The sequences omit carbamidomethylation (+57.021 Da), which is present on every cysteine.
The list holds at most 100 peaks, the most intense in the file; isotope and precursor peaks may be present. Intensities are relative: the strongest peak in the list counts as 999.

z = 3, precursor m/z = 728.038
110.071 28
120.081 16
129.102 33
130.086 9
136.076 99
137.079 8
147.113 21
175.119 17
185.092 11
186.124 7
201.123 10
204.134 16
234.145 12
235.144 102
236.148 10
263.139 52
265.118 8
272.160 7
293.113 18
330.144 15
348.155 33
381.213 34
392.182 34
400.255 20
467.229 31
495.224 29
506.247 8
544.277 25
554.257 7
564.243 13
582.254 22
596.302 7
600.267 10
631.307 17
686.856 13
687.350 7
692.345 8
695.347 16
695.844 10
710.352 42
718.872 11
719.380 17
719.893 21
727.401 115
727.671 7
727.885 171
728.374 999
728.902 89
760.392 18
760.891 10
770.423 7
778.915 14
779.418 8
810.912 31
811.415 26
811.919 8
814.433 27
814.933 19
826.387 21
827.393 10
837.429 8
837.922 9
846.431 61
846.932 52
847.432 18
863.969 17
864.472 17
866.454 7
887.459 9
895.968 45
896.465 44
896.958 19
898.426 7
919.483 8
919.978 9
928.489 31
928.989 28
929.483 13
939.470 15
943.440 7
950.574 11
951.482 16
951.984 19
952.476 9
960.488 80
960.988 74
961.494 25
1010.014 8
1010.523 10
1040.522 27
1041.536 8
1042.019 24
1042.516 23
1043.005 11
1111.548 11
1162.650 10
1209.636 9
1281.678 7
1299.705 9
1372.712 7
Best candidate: VYEVATFYTM(ox)YNRKPVGK
Reliability: 99%
Modified residues: oxidation on M10 | Molecular formula: C101H152N24O28S | Cleavages seen: 11 of 17 | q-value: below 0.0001 | Order not shown by the fragments: T9-K14, P15-V16
Fragment ions: a2 (235.144), imm(Y) (136.076), y16^2 (960.488), y16^2 M+1 (960.988), y14^2 (846.431), b2 (263.139), y14^2 M+1 (846.932), y15^2 (895.968), y15^2 M+1 (896.465), b3 (392.182), y1-H2O (129.102), y16-CH4SO^2 (928.489), y13^2 (810.912), y16-CH4SO^2 M+1 (928.989), y14-CH4SO^2 (814.433), y13^2 M+1 (811.415), y16^2 M+2 (961.494), b5-H2O (544.277), y17^2 (1042.019), y17^2 M+1 (1042.516), y1 (147.113), y4 (400.255), y16-H2O^2 M+1 (951.984), y14-CH4SO^2 M+1 (814.933), y12^2 (760.392), y14^2 M+2 (847.432), int. YE (293.113), y15-CH4SO^2 (863.969), y15-CH4SO^2 M+1 (864.472), y16-H2O^2 (951.482), imm(F) (120.081), y2 (204.134), y13-CH4SO^2 (778.915), y11^2 (686.856), y16-CH4SO^2 M+2 (929.483), a2 M+1 (236.148), y12^2 M+1 (760.891), y17-CH4SO^2 M+1 (1010.523), y1-NH3 (130.086), y15-NH3^2 (887.459), y10 (1209.636), y14-H2O^2 (837.429), y13-CH4SO^2 M+1 (779.418), y13^2 M+2 (811.919), int. YT (265.118), imm(Y) M+1 (137.079), y17-CH4SO^2 (1010.014), y2-H2O (186.124), y11 (1372.712), int. VAT (272.160)

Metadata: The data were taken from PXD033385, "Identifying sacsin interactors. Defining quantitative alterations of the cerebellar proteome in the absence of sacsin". Species listed for the study: Homo sapiens and Mus musculus. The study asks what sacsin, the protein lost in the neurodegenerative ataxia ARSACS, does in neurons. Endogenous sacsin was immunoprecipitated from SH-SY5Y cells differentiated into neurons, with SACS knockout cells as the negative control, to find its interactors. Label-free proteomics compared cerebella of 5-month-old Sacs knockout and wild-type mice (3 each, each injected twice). Sample conditions: strain: C57BL/6; material: cerebellum; genotype: wild type; extract: whole tissue lysate (8 M urea); method: Orbitrap Exploris 480. Proteins were proteolysed with trypsin. Ion dissociation was performed by HCD.